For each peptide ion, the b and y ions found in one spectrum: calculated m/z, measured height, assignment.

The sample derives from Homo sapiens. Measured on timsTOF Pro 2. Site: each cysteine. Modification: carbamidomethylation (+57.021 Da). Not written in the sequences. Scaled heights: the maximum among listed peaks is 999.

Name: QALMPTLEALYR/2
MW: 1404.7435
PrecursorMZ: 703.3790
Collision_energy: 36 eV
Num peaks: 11
313.187 999 b3
338.182 299 y2
444.228 293 b4
451.266 54 y3
522.303 190 y4
651.346 168 y5
764.430 141 y6
865.478 119 y7
962.531 478 y8
1093.571 369 y9
1206.655 152 y10

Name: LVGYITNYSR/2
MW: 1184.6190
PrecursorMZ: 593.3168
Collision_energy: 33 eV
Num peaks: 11
213.160 258 b2
270.181 269 b3
425.214 148 y3
433.245 346 b4
539.257 939 y4
640.305 999 y5
753.389 878 y6
916.452 241 y7
973.474 724 y8
1011.515 126 b9
1072.542 274 y9

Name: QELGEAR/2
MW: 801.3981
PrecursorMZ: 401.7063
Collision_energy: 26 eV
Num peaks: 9
246.156 216 y2
258.108 111 b2
371.193 59 b3
375.199 137 y3
428.214 89 b4
432.220 999 y4
545.304 772 y5
628.294 43 b6
674.347 359 y6

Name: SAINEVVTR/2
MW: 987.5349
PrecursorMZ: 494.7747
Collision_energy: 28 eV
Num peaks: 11
272.160 86 b3
276.167 125 y2
375.235 355 y3
386.203 167 b4
474.303 432 y4
515.246 36 b5
603.346 498 y5
614.314 119 b6
717.389 999 y6
830.473 152 y7
901.510 30 y8

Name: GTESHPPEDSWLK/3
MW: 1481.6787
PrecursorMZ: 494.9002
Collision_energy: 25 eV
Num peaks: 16
260.197 304 y2
353.661 496 b7++
418.183 671 b8++
437.719 519 y7++
486.245 959 y8++
533.308 80 y4
554.775 408 y9++
598.291 456 y10++
609.263 360 b6
648.335 272 y5
662.812 999 y11++
713.336 168 y12++
777.378 184 y6
874.430 176 y7
971.483 607 y8
1037.417 80 b10

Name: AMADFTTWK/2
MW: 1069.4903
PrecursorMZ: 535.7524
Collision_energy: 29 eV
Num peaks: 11
203.085 284 b2
274.122 80 b3
333.192 809 y2
389.149 211 b4
434.240 591 y3
535.287 146 y4
536.217 583 b5
682.356 635 y5
797.383 759 y6
868.420 999 y7
999.460 175 y8

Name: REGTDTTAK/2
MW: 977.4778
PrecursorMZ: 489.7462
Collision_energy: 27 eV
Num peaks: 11
218.150 593 y2
286.151 660 b2
319.198 880 y3
420.245 220 y4
444.220 847 b4
559.247 999 b5
636.320 474 y6
660.295 728 b6
693.341 982 y7
761.342 660 b7
832.380 711 b8

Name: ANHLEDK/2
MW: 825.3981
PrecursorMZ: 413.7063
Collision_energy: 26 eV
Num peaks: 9
262.140 855 y2
323.146 631 b3
391.182 880 y3
436.230 776 b4
504.266 500 y4
565.273 289 b5
641.325 999 y5
680.300 486 b6
755.368 552 y6